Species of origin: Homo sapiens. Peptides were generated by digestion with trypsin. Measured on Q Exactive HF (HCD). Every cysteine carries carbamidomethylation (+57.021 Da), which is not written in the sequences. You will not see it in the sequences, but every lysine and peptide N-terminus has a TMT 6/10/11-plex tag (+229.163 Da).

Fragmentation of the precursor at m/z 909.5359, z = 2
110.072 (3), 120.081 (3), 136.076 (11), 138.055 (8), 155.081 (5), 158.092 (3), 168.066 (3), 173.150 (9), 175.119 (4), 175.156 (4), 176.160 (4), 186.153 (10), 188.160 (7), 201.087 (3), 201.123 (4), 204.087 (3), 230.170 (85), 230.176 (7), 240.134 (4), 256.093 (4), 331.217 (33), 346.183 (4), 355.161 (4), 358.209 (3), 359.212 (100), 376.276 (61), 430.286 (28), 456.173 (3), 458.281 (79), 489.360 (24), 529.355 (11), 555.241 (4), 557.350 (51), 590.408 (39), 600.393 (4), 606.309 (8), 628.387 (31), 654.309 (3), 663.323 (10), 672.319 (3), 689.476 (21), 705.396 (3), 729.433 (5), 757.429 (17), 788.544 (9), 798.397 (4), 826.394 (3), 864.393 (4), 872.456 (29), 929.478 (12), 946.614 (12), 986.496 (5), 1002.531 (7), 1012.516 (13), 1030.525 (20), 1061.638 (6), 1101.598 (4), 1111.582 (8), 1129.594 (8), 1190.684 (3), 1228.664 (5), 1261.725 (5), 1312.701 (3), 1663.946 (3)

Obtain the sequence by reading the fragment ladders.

Precursor record: m/z 909.5359 | charge 2+ | neutral mass 1817.057 Da.

y fragments, read from the C-terminus, starting with one water and one proton (19.018):
y1 376.276: +357.258 = K(+229.16)
y2 489.360: +113.084 = L/I
y3 590.408: +101.048 = T
y4 689.476: +99.068 = V
y5 788.544: +99.068 = V
y7 946.614: +158.070 = tentatively A + S, or G + T, order unknown
y8 1061.638: +115.024 = D
y9 1190.684: +129.046 = E
y10 1261.725: +71.041 = A
Going from the last y ion to the whole peptide (MH+): 556.34 = a gap (residues unknown)

b ions in order from the N-terminus, measured from a proton (1.007):
b1 359.212: +358.205 = E with the terminal +229.16
b2 458.281: +99.069 = V
b3 557.350: +99.069 = V
b4 628.387: +71.037 = A
b5 757.429: +129.042 = E
b6 872.456: +115.027 = D
b7 929.478: +57.022 = G
b8 1030.525: +101.047 = T
b9 1129.594: +99.069 = V
b10 1228.664: +99.070 = V
Delta (MH+ - H2O - last b): 571.39 = a gap (residues unknown)

The matched peptide is EVVAEDGTVVTIK, calculated mass 1817.055 Da. The masses do not tell L from I, so that choice is not read from the ladders.

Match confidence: firm
Explained peaks: 359.212: b1; 230.170: cleaved tag; 458.281: b2; 376.276: y1; 557.350: b3; 590.408: y3; 331.217: a1; 628.387: b4; 872.456: b6; 430.286: a2; 489.360: y2; 689.476: y4; 1030.525: b8; 757.429: b5; 1012.516: b8-18; 946.614: y7; 929.478: b7; 529.355: a3; 788.544: y5; 1129.594: b9; 1111.582: b9-18; 1002.531: a8; 1061.638: y8; 1261.725: y10; 729.433: a5; 1228.664: b10; 600.393: a4; 1101.598: a9; 201.123: internal TV; 201.087: internal AE; 1190.684: y9